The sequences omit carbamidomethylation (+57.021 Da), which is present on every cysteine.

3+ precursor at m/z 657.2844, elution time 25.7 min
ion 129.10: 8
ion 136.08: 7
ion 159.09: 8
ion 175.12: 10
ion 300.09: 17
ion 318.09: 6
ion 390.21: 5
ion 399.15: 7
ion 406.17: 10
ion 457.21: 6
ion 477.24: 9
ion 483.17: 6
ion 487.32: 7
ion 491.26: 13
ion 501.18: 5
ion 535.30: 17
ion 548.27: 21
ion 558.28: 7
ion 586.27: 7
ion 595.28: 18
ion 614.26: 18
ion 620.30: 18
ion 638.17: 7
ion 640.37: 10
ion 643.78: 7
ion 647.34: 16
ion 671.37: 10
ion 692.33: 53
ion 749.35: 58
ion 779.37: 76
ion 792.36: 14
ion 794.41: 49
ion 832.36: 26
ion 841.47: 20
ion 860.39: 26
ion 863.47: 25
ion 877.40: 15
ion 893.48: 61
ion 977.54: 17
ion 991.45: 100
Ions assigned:
175.12	y1
483.17	b4-H2O
501.18	b4
586.27	a5
595.28	y5
614.26	b5
692.33	y6
779.37	y7
832.36	b7
991.45	y9
Top hit: EHSM[Oxidation]IFAM[Oxidation]PDSPGEFSR, 0.99
Chemical formula: C84H124N22O29S2 | Matched intensity: 39% | Backbone bonds with an ion: 8 of 16 | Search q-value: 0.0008 | Measured neutral mass: 1968.831 Da

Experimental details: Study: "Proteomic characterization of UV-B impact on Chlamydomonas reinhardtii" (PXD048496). Sample origin: Chlamydomonas reinhardtii. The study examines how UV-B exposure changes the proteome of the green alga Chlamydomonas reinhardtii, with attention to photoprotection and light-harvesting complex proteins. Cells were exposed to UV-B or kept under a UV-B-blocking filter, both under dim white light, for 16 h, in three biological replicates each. Conditions of this sample: material: cells, membrane-enriched pellet; treatment: control (UV-B blocked); time: 16 h; medium: High Salt Medium. The protein sample was treated with trypsin for digestion. MS instrument: Q Exactive HF.